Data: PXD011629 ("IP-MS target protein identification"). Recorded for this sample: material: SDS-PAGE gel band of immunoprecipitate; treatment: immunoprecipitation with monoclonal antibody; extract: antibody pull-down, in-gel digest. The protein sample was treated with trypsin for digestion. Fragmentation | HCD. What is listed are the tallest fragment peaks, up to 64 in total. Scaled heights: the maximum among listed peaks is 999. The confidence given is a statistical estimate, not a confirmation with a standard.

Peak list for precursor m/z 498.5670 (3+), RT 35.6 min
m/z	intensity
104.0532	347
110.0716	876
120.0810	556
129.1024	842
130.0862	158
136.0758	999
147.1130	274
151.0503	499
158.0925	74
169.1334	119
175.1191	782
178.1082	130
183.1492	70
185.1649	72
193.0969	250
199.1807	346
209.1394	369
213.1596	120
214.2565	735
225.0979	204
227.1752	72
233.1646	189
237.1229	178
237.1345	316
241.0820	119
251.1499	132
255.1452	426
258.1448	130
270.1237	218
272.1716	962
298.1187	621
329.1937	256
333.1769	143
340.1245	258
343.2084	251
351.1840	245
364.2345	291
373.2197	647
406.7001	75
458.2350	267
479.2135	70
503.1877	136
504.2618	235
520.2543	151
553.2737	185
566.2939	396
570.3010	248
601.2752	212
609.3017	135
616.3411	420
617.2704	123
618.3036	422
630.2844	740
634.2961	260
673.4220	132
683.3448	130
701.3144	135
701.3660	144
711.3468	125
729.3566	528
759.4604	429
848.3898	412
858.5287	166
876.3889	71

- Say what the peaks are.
  175.1191 = y1 | 272.1716 = y2 | 373.2197 = y3 | 504.2618 = y4 | 618.3036 = y5 | 227.1752 = b2 | 364.2345 = b3 | 566.2939 = b5 | 729.3566 = b6 | 876.3889 = b7 | 158.0925 = y1-NH3 | 255.1452 = y2-NH3 | 178.1082 = y3-H2O++ | 601.2752 = y5-NH3 | 711.3468 = b6-H2O | 199.1807 = a2 | 701.3660 = a6 | 225.0979 = internal-HS | 251.1499 = internal-LH | 340.1245 = internal-HSD | 503.1877 = internal-HSDY | 104.0532 = immonium M | 110.0716 = immonium H | 136.0758 = immonium Y

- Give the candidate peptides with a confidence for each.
  LLHSDYM(+15.99)NMTPR
Probability: 90%
Lower-ranked matches: LLHSDYMNM(+15.99)TPR, 5%
Same sequence; the site is what is uncertain.

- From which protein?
  T-cell-specific surface glycoprotein CD28 (CD28, P10747, Homo sapiens), residues 186 to 197.